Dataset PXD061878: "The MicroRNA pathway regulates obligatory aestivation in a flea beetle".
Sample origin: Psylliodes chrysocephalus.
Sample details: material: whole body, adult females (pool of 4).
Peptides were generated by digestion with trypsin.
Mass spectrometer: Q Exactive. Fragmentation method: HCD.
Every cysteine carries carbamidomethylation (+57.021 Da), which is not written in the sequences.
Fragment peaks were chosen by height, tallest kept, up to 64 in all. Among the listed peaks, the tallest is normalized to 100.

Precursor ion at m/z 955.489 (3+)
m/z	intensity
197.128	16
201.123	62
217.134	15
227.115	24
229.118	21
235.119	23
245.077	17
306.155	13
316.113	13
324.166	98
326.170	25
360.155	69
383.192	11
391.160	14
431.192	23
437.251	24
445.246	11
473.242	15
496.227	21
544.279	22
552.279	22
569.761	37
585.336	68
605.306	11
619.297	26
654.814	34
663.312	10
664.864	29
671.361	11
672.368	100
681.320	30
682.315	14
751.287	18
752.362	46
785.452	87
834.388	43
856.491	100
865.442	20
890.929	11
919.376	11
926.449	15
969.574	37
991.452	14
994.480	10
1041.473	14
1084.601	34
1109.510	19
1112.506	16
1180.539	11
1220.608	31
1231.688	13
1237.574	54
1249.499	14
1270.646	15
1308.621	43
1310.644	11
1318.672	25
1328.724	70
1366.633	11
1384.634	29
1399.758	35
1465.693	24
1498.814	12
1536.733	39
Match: DLPVGENLEDHFVAPFDIALSPEAIR (99%)
Cleavages seen: 12 of 25 | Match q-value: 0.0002 | Protein's organism: Psylliodes chrysocephalus | Neutral mass: 2863.445 Da | Residues the ladder does not order: D1-L2, G5-F12, P15-F16, P22-R26
Fragment ions:
197.128	internal PV
201.123	a2
229.118	b2
245.077	internal ED
326.170	b3
360.155	internal PFD
383.192	internal PVGE
431.192	internal APFD
473.242	internal PFDI
544.279	internal PFDIA
585.336	y5
664.864	y12^2+
672.368	y6
785.452	y7
856.491	y8
890.929	b16^2+
969.574	y9
1084.601	y10
1220.608	y22^2+
1318.672	y24^2+
1328.724	y12
1366.633	b12
1399.758	y13
1465.693	b13
1498.814	y14
1536.733	b14